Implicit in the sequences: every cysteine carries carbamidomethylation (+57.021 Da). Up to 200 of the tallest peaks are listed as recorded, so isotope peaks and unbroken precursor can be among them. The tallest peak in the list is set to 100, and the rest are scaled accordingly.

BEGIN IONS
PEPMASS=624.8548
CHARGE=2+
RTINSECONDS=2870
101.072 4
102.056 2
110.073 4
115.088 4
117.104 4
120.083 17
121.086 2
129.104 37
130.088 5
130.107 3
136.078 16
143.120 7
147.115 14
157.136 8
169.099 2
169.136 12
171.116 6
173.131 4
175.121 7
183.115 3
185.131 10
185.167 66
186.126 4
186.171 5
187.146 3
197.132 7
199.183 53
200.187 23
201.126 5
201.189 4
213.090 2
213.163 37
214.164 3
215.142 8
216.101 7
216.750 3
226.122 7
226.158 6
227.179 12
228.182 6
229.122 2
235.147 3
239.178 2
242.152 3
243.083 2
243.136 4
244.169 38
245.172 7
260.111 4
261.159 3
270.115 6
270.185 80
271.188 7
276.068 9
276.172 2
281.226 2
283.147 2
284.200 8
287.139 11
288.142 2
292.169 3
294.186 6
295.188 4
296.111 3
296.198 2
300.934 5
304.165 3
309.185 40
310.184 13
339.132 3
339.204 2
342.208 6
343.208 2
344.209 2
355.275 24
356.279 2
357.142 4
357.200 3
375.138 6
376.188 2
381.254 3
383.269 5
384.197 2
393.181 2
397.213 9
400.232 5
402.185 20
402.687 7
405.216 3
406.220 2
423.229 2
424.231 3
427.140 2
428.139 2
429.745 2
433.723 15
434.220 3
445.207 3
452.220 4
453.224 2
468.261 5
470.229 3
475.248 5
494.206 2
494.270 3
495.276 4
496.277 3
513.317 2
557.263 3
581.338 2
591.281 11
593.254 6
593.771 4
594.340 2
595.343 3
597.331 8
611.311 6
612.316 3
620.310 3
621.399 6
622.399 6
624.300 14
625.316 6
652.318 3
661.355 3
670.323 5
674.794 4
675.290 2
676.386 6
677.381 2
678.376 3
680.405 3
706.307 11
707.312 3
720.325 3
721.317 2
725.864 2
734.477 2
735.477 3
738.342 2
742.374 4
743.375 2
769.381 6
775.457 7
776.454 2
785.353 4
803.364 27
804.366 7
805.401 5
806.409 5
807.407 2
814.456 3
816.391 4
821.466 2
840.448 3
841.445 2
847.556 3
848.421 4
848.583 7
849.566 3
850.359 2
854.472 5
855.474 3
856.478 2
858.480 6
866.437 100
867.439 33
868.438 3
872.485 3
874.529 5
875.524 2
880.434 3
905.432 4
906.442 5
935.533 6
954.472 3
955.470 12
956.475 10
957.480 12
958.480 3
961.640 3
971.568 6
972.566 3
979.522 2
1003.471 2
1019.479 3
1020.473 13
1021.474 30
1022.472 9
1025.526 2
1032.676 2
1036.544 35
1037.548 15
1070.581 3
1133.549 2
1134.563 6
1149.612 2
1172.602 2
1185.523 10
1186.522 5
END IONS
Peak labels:
| m/z | ion |
|---|---|
| 129.104 | y1-H2O |
| 130.088 | y1-NH3 |
| 130.107 | y1-H2O 13C |
| 136.078 | imm(Y) |
| 147.115 | y1 |
| 185.167 | a2 |
| 186.171 | a2 13C |
| 213.163 | b2 |
| 214.164 | b2 13C |
| 270.185 | b3 |
| 271.188 | b3 13C |
| 284.200 | internal IGL |
| 292.169 | y2-H2O |
| 310.184 | y2 |
| 355.275 | a4 |
| 356.279 | a4 13C |
| 357.142 | internal PGDS |
| 376.188 | y7-H2O++ |
| 381.254 | internal IGLP |
| 383.269 | b4 |
| 397.213 | y3 |
| 433.723 | y8++ |
| 434.220 | y8++ 13C |
| 470.229 | internal PGDSI |
| 557.263 | internal PGDSIS |
| 597.331 | y5 |
| 769.381 | y7 |
| 848.421 | y8-H2O |
| 866.437 | y8 |
| 867.439 | y8 13C |
| 868.438 | y8 13C2 |
| 979.522 | y9 |
| 1036.544 | y10 |
| 1037.548 | y10 13C |
Top candidate: VIGLPGDSISYK (high, 99%)
Chemical formula: C57H93N13O18
Calculated mass: 1247.6762 Da
Precursor error: +15.1 ppm
Bonds covered: 8 of 11
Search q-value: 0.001
Taxon: Carnobacterium maltaromaticum
Probable co-eluting peptide: GKNGSPQPVLAVYPTHEMDWNR/4 at m/z 624.81, with y1 175.121, b2 186.126, y3 475.248, y5 721.317, y6 850.359, y9 1185.523

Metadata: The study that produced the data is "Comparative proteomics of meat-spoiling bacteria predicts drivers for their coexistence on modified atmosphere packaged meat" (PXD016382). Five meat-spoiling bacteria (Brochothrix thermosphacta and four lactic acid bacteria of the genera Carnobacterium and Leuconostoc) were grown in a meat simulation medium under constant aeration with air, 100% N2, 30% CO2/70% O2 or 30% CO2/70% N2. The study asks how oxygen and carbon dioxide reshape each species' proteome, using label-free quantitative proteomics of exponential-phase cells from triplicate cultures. Recorded for this sample: material: bacterial cells; medium: meat simulation medium; time: exponential growth phase. Digest: trypsin. Spectra from Q Exactive HF-X, fragmentation method HCD.